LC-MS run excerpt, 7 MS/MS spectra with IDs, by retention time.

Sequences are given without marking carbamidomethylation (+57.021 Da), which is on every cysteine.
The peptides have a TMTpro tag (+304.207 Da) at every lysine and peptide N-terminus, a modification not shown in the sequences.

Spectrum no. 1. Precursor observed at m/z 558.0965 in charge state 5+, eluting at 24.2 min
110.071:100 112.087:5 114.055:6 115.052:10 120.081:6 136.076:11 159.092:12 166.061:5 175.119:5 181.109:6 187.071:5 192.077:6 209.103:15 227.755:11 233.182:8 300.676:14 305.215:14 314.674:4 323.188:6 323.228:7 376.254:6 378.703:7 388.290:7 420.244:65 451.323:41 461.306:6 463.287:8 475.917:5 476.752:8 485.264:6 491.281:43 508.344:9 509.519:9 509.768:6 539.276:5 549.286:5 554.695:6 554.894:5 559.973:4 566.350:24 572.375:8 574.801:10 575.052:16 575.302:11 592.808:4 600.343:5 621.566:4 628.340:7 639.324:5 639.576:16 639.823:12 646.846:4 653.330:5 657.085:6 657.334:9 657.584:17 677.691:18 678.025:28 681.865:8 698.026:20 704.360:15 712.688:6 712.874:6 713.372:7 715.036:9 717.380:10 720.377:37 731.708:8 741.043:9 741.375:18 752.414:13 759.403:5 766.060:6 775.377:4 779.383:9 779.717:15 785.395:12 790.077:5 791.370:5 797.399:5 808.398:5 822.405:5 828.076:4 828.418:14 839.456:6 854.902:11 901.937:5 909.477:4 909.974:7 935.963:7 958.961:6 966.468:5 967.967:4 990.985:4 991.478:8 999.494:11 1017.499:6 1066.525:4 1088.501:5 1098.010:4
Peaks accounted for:
- 451.323: y(1) +K
- 566.350: y(2) +D
- 752.414: y(4) +GE
- 681.865: y(9) 2+
- 717.380: y(10) 2+ +A
- 909.477: y(13) 2+ +PTW
- 677.691: y(15) 3+ +GR
- 720.377: y(16) 3+ +Q
- 766.060: y(17) 3+ +H
- 420.244: b(1) +D
- 491.281: b(2) +A
- 628.340: b(3) +H
- 314.674: b(3) 2+
- 378.703: b(4) 2+ +Q
- 485.264: b(6) 2+ +GR
- 712.874: b(10) 2+
- 698.026: b(16) 3+
- 741.043: b(17) 3+ +E
- 779.383: b(18) 3+ +D
- 476.752: b(6)-NH3 2+
- 575.302: b(8)-H2O 2+
- 704.360: b(10)-NH3 2+
- 463.287: a(2)
- 600.343: a(3)
- 554.695: p-NH3 5+
- 181.109: AH-CO internal
- 187.071: GE internal
- 209.103: AH internal
- 110.071: imm. H
- 112.087: imm. R-NH3
- 159.092: imm. W
- 305.215: whole tag
- 554.894: p-NH3 5+ 13C
- 678.025: y(15) 3+ 13C
- 713.372: b(10) 2+ 13C
- 741.375: b(17) 3+ 13C
- 779.717: b(18) 3+ 13C
- 909.974: y(13) 2+ 13C
Sequence: DAHQGRPTWALRPEDGEDK (high, 99%)
Share of listed intensity explained: 58%

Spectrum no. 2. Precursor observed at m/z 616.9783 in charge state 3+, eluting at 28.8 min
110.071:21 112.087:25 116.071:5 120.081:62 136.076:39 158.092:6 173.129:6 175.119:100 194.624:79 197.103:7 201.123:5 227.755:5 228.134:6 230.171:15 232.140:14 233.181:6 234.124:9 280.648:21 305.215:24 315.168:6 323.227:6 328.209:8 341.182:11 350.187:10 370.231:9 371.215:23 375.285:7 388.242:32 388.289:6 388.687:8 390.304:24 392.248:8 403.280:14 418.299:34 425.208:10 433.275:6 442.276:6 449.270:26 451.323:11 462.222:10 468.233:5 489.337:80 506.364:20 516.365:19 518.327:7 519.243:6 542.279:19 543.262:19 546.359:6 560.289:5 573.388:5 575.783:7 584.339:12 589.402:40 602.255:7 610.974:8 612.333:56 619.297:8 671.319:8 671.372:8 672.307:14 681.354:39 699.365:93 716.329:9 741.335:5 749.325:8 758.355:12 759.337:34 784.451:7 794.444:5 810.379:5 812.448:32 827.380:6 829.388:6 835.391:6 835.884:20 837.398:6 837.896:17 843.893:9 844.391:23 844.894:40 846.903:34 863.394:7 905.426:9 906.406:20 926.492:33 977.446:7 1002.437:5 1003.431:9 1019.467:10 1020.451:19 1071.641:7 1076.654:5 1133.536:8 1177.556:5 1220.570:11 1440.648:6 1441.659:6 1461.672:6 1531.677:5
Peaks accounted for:
- 175.119: y(1) +R
- 388.242: y(3) +GR
- 194.624: y(3) 2+
- 560.289: y(5) +GD
- 280.648: y(5) 2+
- 388.687: y(7) 2+ +SE
- 462.222: y(8) 2+ +F
- 519.243: y(9) 2+ +N
- 575.783: y(10) 2+ +L
- 619.297: y(11) 2+ +S
- 392.248: b(1) +S
- 449.270: b(2) +G
- 612.333: b(3) +Y
- 699.365: b(4) +S
- 812.448: b(5) +L
- 926.492: b(6) +N
- 1461.672: b(11)
- 158.092: y(1)-NH3
- 370.231: y(3)-H2O
- 371.215: y(3)-NH3
- 542.279: y(5)-H2O
- 543.262: y(5)-NH3
- 671.319: y(6)-H2O
- 672.307: y(6)-NH3
- 758.355: y(7)-H2O
- 759.337: y(7)-NH3
- 905.426: y(8)-H2O
- 906.406: y(8)-NH3
- 1019.467: y(9)-H2O
- 1020.451: y(9)-NH3
- 1133.536: y(10)-NH3
- 1220.570: y(11)-NH3
- 1440.648: y(13)-NH3
- 681.354: b(4)-H2O
- 794.444: b(5)-H2O
- 829.388: b(13)-NH3 2+
- 584.339: a(3)
- 671.372: a(4)
- 784.451: a(5)
- 610.974: p-H2O 3+
- 173.129: SL-CO internal
- 201.123: SL internal
- 228.134: LN internal
- 315.168: SLN internal
- 112.087: imm. R-NH3
- 120.081: imm. F
- 136.076: imm. Y
- 305.215: whole tag
- 1441.659: y(13)-NH3 13C
Sequence: SGYSLNFSEGDGRR (high, 99%)
Share of listed intensity explained: 61%

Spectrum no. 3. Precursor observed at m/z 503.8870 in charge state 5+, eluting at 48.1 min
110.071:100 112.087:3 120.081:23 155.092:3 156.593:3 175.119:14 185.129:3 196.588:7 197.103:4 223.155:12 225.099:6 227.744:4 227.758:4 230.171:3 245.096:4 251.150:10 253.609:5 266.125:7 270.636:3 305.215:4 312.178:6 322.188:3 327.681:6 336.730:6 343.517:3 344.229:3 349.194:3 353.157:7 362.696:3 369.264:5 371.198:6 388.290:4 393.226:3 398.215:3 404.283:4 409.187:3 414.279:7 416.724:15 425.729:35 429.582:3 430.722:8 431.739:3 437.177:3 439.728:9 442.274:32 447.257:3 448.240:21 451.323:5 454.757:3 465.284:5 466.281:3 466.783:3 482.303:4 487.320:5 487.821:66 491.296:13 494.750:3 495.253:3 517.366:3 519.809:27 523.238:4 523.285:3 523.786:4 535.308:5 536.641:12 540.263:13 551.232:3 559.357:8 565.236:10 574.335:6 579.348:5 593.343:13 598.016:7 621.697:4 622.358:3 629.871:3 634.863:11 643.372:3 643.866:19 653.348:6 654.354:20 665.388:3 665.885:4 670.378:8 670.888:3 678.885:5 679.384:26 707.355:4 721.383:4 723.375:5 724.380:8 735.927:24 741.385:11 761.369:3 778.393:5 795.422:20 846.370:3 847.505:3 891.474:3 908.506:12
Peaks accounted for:
- 175.119: y(1) +R
- 312.178: y(2) +H
- 156.593: y(2) 2+
- 540.263: y(4) +NN
- 270.636: y(4) 2+
- 653.348: y(5) +L
- 724.380: y(6) +A
- 362.696: y(6) 2+
- 795.422: y(7) +A
- 398.215: y(7) 2+
- 908.506: y(8) +L
- 454.757: y(8) 2+
- 523.285: y(9) 2+ +H
- 349.194: y(9) 3+
- 369.264: b(1) 2+ +K
- 491.296: b(3) 2+ +ED
- 519.809: b(4) 2+ +G
- 593.343: b(5) 2+ +F
- 643.866: b(6) 2+ +T
- 679.384: b(7) 2+ +A
- 735.927: b(8) 2+ +L
- 536.641: b(9) 3+ +H
- 574.335: b(10) 3+ +L
- 598.016: b(11) 3+ +A
- 621.697: b(12) 3+ +A
- 523.238: y(4)-NH3
- 707.355: y(6)-NH3
- 778.393: y(7)-NH3
- 891.474: y(8)-NH3
- 634.863: b(6)-H2O 2+
- 670.378: b(7)-H2O 2+
- 185.129: AL internal
- 223.155: LH-CO internal
- 251.150: LH internal
- 322.188: ALH internal
- 393.226: HLAA internal
- 110.071: imm. H
- 112.087: imm. R-NH3
- 120.081: imm. F
- 305.215: whole tag
- 523.786: y(9) 2+ 13C
Sequence: KEDGFTALHLAALNNHR (high, 99%)
Share of listed intensity explained: 51%

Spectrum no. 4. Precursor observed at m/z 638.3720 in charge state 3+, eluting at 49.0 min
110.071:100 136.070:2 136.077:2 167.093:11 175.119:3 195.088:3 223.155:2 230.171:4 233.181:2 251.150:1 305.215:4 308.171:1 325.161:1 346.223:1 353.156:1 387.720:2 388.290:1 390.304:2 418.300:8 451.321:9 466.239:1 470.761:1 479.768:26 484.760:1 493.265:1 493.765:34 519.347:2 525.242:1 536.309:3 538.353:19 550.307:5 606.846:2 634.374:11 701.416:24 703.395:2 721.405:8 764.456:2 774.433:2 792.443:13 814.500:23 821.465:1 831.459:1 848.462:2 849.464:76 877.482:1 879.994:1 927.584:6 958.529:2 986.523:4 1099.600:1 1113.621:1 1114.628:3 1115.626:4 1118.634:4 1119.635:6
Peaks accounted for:
- 451.321: y(1) +K
- 538.353: y(2) +S
- 701.416: y(3) +Y
- 814.500: y(4) +L
- 927.584: y(5) +I
- 418.300: b(1) +I
- 519.347: b(2) +T
- 634.374: b(3) +D
- 721.405: b(4) +S
- 792.443: b(5) +A
- 849.464: b(6) +G
- 986.523: b(7) +H
- 493.765: b(7) 2+
- 1099.600: b(8) +I
- 550.307: b(8) 2+
- 606.846: b(9) 2+ +L
- 703.395: b(4)-H2O
- 774.433: b(5)-H2O
- 831.459: b(6)-H2O
- 484.760: b(7)-H2O 2+
- 390.304: a(1)
- 821.465: a(6)
- 958.529: a(7)
- 167.093: GH-CO internal
- 195.088: GH internal
- 223.155: HI-CO internal
- 251.150: HI internal
- 308.171: GHI internal
- 353.156: SAGH internal
- 110.071: imm. H
- 136.077: imm. Y
- 305.215: whole tag
Sequence: ITDSAGHILYSK (high, 99%)
Share of listed intensity explained: 84%

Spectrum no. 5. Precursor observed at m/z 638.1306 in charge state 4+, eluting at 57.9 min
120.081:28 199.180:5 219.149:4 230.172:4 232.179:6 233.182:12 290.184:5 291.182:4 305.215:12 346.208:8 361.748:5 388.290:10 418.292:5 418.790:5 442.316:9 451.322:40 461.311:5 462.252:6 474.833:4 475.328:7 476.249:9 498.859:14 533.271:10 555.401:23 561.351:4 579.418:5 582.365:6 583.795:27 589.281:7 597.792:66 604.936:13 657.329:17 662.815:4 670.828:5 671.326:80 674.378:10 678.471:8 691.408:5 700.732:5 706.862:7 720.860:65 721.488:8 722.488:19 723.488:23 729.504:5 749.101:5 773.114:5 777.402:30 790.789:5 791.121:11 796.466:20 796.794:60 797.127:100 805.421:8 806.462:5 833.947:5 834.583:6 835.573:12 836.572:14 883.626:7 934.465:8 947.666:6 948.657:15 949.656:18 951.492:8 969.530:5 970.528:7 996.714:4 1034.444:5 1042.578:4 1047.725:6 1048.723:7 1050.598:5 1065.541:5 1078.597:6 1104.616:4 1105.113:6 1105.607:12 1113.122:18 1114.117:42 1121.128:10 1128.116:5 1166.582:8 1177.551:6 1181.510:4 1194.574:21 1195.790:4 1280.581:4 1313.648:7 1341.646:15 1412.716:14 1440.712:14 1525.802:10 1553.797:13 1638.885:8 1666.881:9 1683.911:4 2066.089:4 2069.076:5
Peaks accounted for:
- 451.322: y(1) +K
- 883.626: y(2) +K
- 442.316: y(2) 2+
- 996.714: y(3) +I
- 498.859: y(3) 2+
- 555.401: y(4) 2+ +L
- 604.936: y(5) 2+ +V
- 678.471: y(6) 2+ +F
- 691.408: b(3) +RTE
- 346.208: b(3) 2+
- 951.492: b(5) +ME
- 476.249: b(5) 2+
- 1065.541: b(6) +N
- 533.271: b(6) 2+
- 1194.574: b(7) +E
- 597.792: b(7) 2+
- 1341.646: b(8) +F
- 671.326: b(8) 2+
- 1440.712: b(9) +V
- 720.860: b(9) 2+
- 1553.797: b(10) +L
- 777.402: b(10) 2+
- 1666.881: b(11) +I
- 833.947: b(11) 2+
- 674.378: b(3)-NH3
- 805.421: b(4)-NH3
- 934.465: b(5)-NH3
- 1177.551: b(7)-NH3
- 589.281: b(7)-NH3 2+
- 662.815: b(8)-NH3 2+
- 1166.582: a(7)
- 1313.648: a(8)
- 1412.716: a(9)
- 1525.802: a(10)
- 1638.885: a(11)
- 120.081: imm. F
- 305.215: whole tag
Sequence: RTEMENEFVLIKK (high, 99%)
Share of listed intensity explained: 48%

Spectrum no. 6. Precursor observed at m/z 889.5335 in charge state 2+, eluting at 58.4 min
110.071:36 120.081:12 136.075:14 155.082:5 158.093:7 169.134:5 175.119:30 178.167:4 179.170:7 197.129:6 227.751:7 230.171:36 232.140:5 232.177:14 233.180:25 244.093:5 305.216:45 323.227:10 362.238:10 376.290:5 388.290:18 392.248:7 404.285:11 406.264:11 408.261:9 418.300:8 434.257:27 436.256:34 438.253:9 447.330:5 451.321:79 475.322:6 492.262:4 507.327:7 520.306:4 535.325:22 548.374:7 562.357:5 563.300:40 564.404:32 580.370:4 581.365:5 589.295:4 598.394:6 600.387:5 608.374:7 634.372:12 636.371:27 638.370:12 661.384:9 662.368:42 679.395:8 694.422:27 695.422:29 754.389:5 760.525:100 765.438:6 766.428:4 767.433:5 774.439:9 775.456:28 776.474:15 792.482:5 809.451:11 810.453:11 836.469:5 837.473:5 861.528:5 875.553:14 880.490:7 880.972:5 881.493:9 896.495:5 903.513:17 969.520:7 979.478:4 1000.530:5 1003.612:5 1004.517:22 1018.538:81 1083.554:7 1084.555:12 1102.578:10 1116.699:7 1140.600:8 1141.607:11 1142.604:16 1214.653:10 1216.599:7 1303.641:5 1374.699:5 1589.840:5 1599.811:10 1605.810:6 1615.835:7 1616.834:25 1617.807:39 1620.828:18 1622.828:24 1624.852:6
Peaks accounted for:
- 451.321: y(1) +K
- 564.404: y(2) +L
- 760.525: y(4) +PV
- 875.553: y(5) +D
- 1003.612: y(6) +Q
- 1116.699: y(7) +L
- 434.257: b(1) +E
- 563.300: b(2) +E
- 662.368: b(3) +V
- 775.456: b(4) +L
- 903.513: b(5) +Q
- 1018.538: b(6) +D
- 1214.653: b(8) +PV
- 1000.530: b(6)-H2O
- 406.264: a(1)
- 634.372: a(3)
- 305.216: whole tag
Sequence: EEVLQDPVLK (high, 99%)
Share of listed intensity explained: 38%

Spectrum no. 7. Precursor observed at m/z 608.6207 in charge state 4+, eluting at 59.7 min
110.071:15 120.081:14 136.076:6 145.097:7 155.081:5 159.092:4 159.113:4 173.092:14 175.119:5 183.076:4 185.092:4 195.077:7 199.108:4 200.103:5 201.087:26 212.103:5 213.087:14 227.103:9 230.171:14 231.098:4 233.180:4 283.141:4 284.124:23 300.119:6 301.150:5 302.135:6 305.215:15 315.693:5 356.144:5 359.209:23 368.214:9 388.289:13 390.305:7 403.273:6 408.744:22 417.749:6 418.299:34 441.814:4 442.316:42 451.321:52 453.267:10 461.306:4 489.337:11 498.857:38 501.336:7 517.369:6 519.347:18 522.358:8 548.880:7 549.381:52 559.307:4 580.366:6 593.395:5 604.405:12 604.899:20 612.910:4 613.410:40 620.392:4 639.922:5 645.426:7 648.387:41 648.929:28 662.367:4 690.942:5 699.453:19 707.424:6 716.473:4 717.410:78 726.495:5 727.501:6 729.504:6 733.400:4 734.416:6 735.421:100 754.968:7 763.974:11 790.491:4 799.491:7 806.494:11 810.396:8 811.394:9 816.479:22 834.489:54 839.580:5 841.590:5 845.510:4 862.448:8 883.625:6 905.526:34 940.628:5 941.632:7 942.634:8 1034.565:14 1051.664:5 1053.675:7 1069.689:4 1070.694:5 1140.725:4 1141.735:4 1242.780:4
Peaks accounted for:
- 451.321: y(1) +K
- 883.625: y(2) +K
- 442.316: y(2) 2+
- 498.857: y(3) 2+ +I
- 549.381: y(4) 2+ +T
- 613.410: y(5) 2+ +Q
- 648.929: y(6) 2+ +A
- 699.453: y(7) 2+ +T
- 763.974: y(8) 2+ +E
- 799.491: y(9) 2+ +A
- 418.299: b(1) +I
- 519.347: b(2) +T
- 648.387: b(3) +E
- 735.421: b(4) +S
- 834.489: b(5) +V
- 905.526: b(6) +A
- 1034.565: b(7) +E
- 604.405: y(5)-H2O 2+
- 604.899: y(5)-NH3 2+
- 639.922: y(6)-H2O 2+
- 690.942: y(7)-NH3 2+
- 754.968: y(8)-H2O 2+
- 790.491: y(9)-H2O 2+
- 501.336: b(2)-H2O
- 717.410: b(4)-H2O
- 816.479: b(5)-H2O
- 390.305: a(1)
- 620.392: a(3)
- 707.424: a(4)
- 806.494: a(5)
- 145.097: TA-CO internal
- 155.081: TA-H2O internal
- 173.092: TA internal
- 183.076: AE-H2O internal
- 200.103: AQ internal
- 201.087: AE internal
- 213.087: TE-H2O internal
- 231.098: TE internal
- 283.141: TAQ-H2O internal
- 284.124: AET-H2O internal
- 301.150: TAQ internal
- 302.135: AET internal
- 305.215: whole tag
Sequence: ITESVAETAQTIKK (high, 99%)
Share of listed intensity explained: 70%

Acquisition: Sample origin: Homo sapiens. Cell lysis in 8 M urea/EPPS, reduction (TCEP), alkylation (iodoacetamide), chloroform-methanol precipitation, Lys-C/trypsin digestion, TMTpro/TMTproD labelling with bridge channel, pooling, Sep-Pak desalting; Orbitrap Exploris 480 / Eclipse LC-MS/MS. Conditions of this sample: material: cells. The proteins underwent trypsin digestion. Precursor fragmentation: HCD.